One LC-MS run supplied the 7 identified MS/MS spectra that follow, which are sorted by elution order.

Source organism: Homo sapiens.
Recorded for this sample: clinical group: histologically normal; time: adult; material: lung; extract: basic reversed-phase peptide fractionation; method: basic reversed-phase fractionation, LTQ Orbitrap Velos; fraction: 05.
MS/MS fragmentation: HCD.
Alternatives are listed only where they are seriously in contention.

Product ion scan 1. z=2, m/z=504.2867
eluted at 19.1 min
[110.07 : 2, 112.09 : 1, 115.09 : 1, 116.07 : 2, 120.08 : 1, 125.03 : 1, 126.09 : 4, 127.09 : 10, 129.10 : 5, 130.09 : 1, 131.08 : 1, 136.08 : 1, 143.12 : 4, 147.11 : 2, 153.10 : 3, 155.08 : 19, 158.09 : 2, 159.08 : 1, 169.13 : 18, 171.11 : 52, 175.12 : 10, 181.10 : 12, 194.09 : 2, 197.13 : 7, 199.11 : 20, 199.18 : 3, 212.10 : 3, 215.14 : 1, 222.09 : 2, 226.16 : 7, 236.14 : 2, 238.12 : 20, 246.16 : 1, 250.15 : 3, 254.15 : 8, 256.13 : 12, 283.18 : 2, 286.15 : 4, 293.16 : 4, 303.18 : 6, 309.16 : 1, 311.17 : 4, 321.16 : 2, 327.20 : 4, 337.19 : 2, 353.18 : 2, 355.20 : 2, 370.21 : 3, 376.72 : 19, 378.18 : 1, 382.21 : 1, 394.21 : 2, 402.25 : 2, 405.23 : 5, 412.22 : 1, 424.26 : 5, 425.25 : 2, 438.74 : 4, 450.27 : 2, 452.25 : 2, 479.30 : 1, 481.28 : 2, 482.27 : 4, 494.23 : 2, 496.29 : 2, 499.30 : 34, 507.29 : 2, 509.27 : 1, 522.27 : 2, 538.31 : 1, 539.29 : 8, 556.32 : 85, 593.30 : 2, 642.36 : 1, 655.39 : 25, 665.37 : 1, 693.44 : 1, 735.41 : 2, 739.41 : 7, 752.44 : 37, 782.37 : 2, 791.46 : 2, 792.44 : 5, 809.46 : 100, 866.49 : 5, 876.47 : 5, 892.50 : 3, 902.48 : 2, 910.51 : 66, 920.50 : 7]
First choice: PTGPVGPVGAR - near certain, 99%
Peak annotations: 809.46 [y9] | 556.32 [y6] | 910.51 [y10] | 171.11 [a2] | 752.44 [y8] | 499.30 [y5] | 655.39 [y7] | 238.12 [b3-H2O] | 199.11 [b2] | 376.72 [y8++] | 155.08 [internal-GP] | 169.13 [internal-PV-CO] | 181.10 [b2-H2O] | 256.13 [b3] | 175.12 [y1] | 127.09 [internal-GP-CO] | 539.29 [y6-NH3] | 254.15 [internal-GPV] | 197.13 [internal-PV] | 303.18 [y3] | 792.44 [y9-NH3] | 405.23 [y9++] | 424.26 [a5] | 482.27 [y5-NH3] | 311.17 [internal-GPVG] | 286.15 [y3-NH3] | 892.50 [y10-H2O] | 250.15 [y5++] | 507.29 [internal-PVGPVG] | 158.09 [y1-NH3] | 355.20 [internal-TGPV] | 402.25 [y4] | 452.25 [b5] | 481.28 [a6] | 735.41 [y8-NH3] | 450.27 [internal-PVGPV] | 353.18 [b4] | 509.27 [b6] | 246.16 [y2] | 131.08 [internal-TG-CO] | 112.09 [immonium R-NH3] | 159.08 [internal-TG]

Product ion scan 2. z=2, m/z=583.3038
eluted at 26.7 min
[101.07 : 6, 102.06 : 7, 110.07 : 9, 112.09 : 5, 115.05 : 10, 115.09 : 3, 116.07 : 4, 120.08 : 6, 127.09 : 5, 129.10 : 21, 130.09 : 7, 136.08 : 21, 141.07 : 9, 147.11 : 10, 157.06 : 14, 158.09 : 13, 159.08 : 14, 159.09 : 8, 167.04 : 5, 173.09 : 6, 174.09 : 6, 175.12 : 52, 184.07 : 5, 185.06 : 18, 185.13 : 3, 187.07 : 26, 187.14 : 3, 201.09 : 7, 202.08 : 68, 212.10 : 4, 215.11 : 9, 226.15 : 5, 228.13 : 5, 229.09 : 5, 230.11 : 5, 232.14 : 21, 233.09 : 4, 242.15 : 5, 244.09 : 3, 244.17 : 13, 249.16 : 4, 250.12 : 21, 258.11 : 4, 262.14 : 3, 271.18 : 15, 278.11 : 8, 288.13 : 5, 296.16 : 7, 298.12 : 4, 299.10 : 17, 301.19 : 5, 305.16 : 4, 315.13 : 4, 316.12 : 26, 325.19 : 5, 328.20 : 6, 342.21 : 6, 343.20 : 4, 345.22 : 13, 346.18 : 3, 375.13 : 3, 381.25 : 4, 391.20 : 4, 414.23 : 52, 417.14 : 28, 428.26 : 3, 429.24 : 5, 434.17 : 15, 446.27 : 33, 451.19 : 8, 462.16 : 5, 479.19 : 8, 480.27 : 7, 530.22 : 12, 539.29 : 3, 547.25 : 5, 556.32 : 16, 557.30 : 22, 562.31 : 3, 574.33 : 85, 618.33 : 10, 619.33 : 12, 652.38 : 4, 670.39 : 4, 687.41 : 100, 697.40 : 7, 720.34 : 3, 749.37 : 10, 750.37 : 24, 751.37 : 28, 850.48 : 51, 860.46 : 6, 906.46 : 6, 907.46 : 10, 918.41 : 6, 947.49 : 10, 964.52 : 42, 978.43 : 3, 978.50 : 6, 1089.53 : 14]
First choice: SNNYIQTLGR - near certain, 99%
Peak annotations: 687.41 [y6] | 574.33 [y5] | 202.08 [b2] | 175.12 [y1] | 850.48 [y7] | 964.52 [y8] | 446.27 [y4] | 316.12 [b3] | 557.30 [y5-NH3] | 136.08 [immonium Y] | 250.12 [internal-NY-CO] | 232.14 [y2] | 185.06 [b2-NH3] | 299.10 [b3-NH3] | 556.32 [y5-H2O] | 158.09 [y1-NH3] | 345.22 [y3] | 947.49 [y8-NH3] | 215.11 [y2-NH3] | 479.19 [b4] | 451.19 [a4] | 278.11 [internal-NY] | 101.07 [immonium Q] | 328.20 [y3-NH3] | 174.09 [a2] | 242.15 [internal-IQ] | 230.11 [internal-QT] | 462.16 [b4-NH3] | 184.07 [b2-H2O] | 325.19 [internal-IQT-H2O] | 429.24 [y4-NH3] | 229.09 [internal-NN] | 288.13 [a3] | 112.09 [immonium R-NH3] | 212.10 [internal-QT-H2O] | 298.12 [b3-H2O] | 391.20 [internal-NYI] | 343.20 [internal-IQT] | 670.39 [y6-NH3] | 428.26 [y4-H2O]

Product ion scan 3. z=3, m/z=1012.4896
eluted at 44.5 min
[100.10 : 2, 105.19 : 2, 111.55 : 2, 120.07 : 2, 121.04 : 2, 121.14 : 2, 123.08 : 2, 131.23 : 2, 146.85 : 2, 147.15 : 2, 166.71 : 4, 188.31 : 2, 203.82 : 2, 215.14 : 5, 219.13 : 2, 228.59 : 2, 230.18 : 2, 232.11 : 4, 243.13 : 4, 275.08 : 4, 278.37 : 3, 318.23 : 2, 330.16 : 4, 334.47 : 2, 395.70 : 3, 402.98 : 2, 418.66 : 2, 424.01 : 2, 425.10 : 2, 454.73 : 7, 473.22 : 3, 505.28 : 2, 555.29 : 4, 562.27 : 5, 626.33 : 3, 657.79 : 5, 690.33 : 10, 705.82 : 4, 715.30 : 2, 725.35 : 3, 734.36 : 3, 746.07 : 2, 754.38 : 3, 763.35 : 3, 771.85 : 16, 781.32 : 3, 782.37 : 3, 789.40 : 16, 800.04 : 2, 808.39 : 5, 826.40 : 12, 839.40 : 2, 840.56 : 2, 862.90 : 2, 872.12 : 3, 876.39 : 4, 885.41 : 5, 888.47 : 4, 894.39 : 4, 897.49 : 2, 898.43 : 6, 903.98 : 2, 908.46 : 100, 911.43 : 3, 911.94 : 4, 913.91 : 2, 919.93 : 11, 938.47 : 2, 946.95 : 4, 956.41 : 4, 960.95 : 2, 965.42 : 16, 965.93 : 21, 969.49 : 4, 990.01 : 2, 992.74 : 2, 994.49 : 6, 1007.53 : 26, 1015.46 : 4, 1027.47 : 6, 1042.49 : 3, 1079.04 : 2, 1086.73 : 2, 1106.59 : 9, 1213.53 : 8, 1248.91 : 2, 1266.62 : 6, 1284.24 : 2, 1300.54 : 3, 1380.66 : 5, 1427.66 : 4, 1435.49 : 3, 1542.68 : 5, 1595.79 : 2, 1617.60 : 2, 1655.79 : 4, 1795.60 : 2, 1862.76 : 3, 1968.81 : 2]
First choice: IESSSSHVAEGETLDLNC[+57.0215]VVPGQAHAQVT - near certain, 99%
Peak annotations: 908.46 [y9] | 1007.53 [y10] | 965.93 [b18++ isotope] | 771.85 [b15++] | 965.42 [b18++] | 1106.59 [y11] | 1213.53 [b12] | 454.73 [y9++] | 898.43 [b9] | 1266.62 [y12] | 1027.47 [b10] | 562.27 [internal-PGQAHA] | 1542.68 [b15] | 215.14 [a2] | 657.79 [b13++] | 1380.66 [y13] | 885.41 [b17++] | 275.08 [internal-NC[+57.0215]] | 243.13 [b2] | 1427.66 [b14] | 555.29 [y5] | 330.16 [b3] | 626.33 [y6] | 473.22 [internal-NC[+57.0215]VV] | 754.38 [y7] | 120.07 [y1] | 219.13 [y2]

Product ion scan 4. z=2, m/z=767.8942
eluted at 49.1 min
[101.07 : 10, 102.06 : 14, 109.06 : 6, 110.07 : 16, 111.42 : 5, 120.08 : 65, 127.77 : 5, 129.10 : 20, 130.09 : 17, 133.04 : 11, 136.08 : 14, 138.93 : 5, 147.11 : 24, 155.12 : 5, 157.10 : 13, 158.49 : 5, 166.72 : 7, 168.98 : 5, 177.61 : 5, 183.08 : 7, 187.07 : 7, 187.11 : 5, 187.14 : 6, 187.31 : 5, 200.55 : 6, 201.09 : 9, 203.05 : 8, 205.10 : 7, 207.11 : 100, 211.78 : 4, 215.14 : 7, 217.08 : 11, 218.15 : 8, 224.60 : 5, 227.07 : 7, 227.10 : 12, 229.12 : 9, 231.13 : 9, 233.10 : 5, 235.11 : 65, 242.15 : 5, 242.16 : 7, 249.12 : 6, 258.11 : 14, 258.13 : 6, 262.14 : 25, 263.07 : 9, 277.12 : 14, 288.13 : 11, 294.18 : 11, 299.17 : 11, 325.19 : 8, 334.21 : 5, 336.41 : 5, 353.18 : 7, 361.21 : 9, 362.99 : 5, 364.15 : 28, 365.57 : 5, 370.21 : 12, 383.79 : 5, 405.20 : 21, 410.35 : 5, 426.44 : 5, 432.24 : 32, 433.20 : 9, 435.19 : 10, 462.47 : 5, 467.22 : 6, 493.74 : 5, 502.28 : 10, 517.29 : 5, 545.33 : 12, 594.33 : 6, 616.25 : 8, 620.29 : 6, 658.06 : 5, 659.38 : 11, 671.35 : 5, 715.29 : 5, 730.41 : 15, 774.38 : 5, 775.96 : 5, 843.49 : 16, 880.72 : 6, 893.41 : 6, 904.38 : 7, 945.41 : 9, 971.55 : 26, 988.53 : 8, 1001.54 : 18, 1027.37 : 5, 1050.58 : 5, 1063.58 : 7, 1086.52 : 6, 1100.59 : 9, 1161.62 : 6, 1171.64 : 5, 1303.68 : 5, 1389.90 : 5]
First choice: SFEAQ[+0.9840]GALANIAVDK - near certain, 99%
Peak annotations: 207.11 [a2] | 120.08 [immonium F] | 235.11 [b2] | 432.24 [y4] | 364.15 [b3] | 971.55 [y10] | 262.14 [y2] | 147.11 [y1] | 129.10 [y1-H2O] | 130.09 [y1-NH3] | 843.49 [y8] | 730.41 [y7] | 102.06 [immonium E] | 258.11 [internal-AQ[+0.9840]G] | 277.12 [internal-FE] | 545.33 [y5] | 370.21 [internal-ALAN] | 299.17 [internal-LAN] | 659.38 [y6] | 435.19 [b4] | 1100.59 [y11] | 361.21 [y3] | 201.09 [internal-EA] | 187.07 [internal-Q[+0.9840]G] | 183.08 [internal-EA-H2O] | 1086.52 [b11-NH3] | 249.12 [internal-FE-CO] | 242.15 [internal-GAL]

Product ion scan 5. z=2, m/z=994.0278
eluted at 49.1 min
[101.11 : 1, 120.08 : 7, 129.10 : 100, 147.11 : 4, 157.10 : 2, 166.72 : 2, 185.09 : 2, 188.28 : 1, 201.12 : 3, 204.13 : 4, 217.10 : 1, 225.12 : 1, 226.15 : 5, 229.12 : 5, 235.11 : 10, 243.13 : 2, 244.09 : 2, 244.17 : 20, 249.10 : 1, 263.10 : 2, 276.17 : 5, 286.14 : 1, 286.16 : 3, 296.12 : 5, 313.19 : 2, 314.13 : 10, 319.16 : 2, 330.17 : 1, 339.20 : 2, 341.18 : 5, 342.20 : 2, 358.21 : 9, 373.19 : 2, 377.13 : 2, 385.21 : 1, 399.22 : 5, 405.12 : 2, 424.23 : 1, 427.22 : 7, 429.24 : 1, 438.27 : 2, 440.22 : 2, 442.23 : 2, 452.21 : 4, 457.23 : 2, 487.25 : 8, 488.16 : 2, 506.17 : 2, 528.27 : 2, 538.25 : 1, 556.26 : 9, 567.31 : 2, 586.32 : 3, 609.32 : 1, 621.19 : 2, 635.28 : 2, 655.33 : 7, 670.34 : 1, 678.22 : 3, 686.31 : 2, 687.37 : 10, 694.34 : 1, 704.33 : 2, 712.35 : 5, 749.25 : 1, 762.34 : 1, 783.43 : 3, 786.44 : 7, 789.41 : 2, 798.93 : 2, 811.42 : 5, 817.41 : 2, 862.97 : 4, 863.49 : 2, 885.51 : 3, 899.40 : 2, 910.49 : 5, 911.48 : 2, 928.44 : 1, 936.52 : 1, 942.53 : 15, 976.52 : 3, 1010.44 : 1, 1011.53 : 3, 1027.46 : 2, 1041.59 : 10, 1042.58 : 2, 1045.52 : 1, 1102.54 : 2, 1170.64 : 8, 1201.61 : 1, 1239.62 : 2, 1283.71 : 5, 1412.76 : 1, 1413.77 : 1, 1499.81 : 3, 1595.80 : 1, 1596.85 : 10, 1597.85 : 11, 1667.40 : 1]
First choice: DFKPSEIEVGVVTVENPK - near certain, 99%
Peak annotations: 129.10 [y1-H2O] | 244.17 [y2] | 942.53 [y9] | 1597.85 [y15 isotope] | 687.37 [y6] | 1041.59 [y10] | 235.11 [a2] | 1596.85 [y15] | 314.13 [internal-PSE] | 358.21 [y3] | 556.26 [internal-PSEIE] | 1170.64 [y11] | 487.25 [y4] | 786.44 [y7] | 655.33 [internal-PSEIEV] | 120.08 [immonium F] | 427.22 [internal-PSEI] | 296.12 [internal-PSE-H2O] | 1283.71 [y12] | 226.15 [y2-H2O] | 399.22 [internal-IEVG] | 341.18 [y3-NH3] | 147.11 [y1] | 862.97 [y16++] | 885.51 [y8] | 1499.81 [y14] | 586.32 [y5] | 313.19 [internal-KPS] | 686.31 [b6-H2O] | 442.23 [internal-KPSE] | 263.10 [b2] | 704.33 [b6] | 1102.54 [b10] | 342.20 [internal-IEV] | 798.93 [y15++] | 373.19 [b3-H2O] | 817.41 [b7] | 936.52 [y17++] | 101.11 [immonium K] | 330.17 [internal-SEI] | 670.34 [y6-NH3] | 1413.77 [y13 isotope] | 1201.61 [b11] | 286.14 [internal-EVG] | 1045.52 [b9] | 1412.76 [y13] | 429.24 [internal-VTVE] | 385.21 [internal-EVGV] | 928.44 [b8-H2O]

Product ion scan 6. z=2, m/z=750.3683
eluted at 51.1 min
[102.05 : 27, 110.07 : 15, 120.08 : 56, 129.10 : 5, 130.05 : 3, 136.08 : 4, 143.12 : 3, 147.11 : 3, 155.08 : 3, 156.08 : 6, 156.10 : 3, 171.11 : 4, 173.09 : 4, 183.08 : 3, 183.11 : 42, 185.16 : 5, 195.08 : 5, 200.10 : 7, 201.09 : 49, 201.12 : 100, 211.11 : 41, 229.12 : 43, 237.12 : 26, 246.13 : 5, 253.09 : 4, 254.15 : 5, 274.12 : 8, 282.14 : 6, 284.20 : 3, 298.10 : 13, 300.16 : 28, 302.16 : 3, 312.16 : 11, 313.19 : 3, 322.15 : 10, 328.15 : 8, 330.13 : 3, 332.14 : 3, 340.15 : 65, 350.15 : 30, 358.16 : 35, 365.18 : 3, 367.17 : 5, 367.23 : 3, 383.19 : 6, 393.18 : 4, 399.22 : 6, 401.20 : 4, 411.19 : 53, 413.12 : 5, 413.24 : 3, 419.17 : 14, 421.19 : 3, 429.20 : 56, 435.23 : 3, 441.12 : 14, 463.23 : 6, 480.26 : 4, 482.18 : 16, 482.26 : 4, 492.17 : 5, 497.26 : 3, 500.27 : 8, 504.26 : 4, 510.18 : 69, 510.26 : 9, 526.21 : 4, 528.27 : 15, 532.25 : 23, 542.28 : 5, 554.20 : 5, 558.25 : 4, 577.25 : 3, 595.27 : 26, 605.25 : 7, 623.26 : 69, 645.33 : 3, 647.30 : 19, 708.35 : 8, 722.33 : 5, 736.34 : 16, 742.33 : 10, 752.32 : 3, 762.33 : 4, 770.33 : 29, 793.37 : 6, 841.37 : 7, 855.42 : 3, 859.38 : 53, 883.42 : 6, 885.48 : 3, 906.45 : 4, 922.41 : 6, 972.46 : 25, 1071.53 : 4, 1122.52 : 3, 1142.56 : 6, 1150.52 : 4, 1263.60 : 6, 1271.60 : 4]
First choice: EVEAVIPDHC[+57.0215]IFA - near certain, 99%
Peak annotations: 201.12 [a2] | 623.26 [internal-PDHC[+57.0215]I] | 510.18 [internal-PDHC[+57.0215]] | 340.15 [b3-H2O] | 429.20 [b4] | 120.08 [immonium F] | 411.19 [b4-H2O] | 859.38 [y7] | 201.09 [internal-EA] | 229.12 [b2] | 211.11 [b2-H2O] | 358.16 [b3] | 350.15 [internal-PDH] | 770.33 [internal-PDHC[+57.0215]IF] | 300.16 [internal-VEA] | 102.05 [a1] | 237.12 [y2] | 972.46 [y8] | 647.30 [y5] | 110.07 [immonium H] | 528.27 [b5] | 298.10 [internal-HC[+57.0215]] | 510.26 [b5-H2O] | 274.12 [internal-C[+57.0215]I] | 500.27 [a5] | 841.37 [y7-H2O] | 399.22 [internal-VEAV] | 1263.60 [b11] | 463.23 [internal-IPDH] | 282.14 [internal-VEA-H2O] | 1142.56 [y10] | 413.12 [internal-DHC[+57.0215]] | 246.13 [internal-C[+57.0215]I-CO] | 401.20 [a4] | 1150.52 [b10] | 253.09 [internal-DH] | 526.21 [internal-DHC[+57.0215]I] | 762.33 [y6] | 1071.53 [y9] | 171.11 [internal-AV] | 173.09 [internal-EA-CO] | 558.25 [internal-HC[+57.0215]IF] | 1271.60 [y11] | 183.08 [internal-EA-H2O] | 413.24 [internal-EAVI] | 143.12 [internal-AV-CO] | 421.19 [y7-H2O++] | 1122.52 [a10] | 284.20 [internal-AVI]

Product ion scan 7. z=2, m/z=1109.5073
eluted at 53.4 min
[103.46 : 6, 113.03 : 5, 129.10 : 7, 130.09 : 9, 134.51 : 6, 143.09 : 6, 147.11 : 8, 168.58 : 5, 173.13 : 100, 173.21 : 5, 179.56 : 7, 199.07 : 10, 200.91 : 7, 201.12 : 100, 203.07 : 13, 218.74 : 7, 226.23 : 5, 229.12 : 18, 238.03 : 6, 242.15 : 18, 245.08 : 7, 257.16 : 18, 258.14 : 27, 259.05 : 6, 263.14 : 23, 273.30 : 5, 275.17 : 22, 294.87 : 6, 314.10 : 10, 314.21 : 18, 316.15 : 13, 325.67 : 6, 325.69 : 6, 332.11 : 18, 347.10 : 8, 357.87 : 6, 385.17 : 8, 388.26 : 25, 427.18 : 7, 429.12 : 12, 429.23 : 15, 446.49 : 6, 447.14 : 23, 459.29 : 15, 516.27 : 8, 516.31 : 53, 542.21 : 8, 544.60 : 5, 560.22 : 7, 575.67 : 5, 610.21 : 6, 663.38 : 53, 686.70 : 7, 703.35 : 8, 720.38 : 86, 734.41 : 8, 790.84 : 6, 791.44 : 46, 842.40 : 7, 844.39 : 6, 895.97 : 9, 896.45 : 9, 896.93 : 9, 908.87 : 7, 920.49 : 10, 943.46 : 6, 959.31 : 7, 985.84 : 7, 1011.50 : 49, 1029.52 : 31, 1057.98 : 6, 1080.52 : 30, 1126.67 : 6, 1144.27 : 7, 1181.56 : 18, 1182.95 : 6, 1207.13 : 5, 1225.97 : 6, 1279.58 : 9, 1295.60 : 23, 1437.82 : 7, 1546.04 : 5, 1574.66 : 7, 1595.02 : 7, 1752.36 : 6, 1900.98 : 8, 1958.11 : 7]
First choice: SLLDSEDYNTC[+57.0215]EGAFGALQK - near certain, 99%
Peak annotations: 173.13 [a2] | 201.12 [b2] | 663.38 [y6] | 516.31 [y5] | 791.44 [y8] | 1080.52 [y10] | 258.14 [y2-NH3] | 388.26 [y3] | 447.14 [internal-DSED] | 1295.60 [y12] | 275.17 [y2] | 229.12 [internal-LD] | 1181.56 [y11] | 242.15 [internal-LQ] | 257.16 [y2-H2O] | 332.11 [internal-DSE] | 314.21 [b3] | 429.23 [b4] | 459.29 [y4] | 316.15 [internal-LDS] | 203.07 [internal-DS] | 920.49 [y9] | 314.10 [internal-DSE-H2O] | 130.09 [y1-NH3] | 734.41 [y7] | 147.11 [y1] | 516.27 [b5] | 245.08 [internal-ED] | 129.10 [y1-H2O]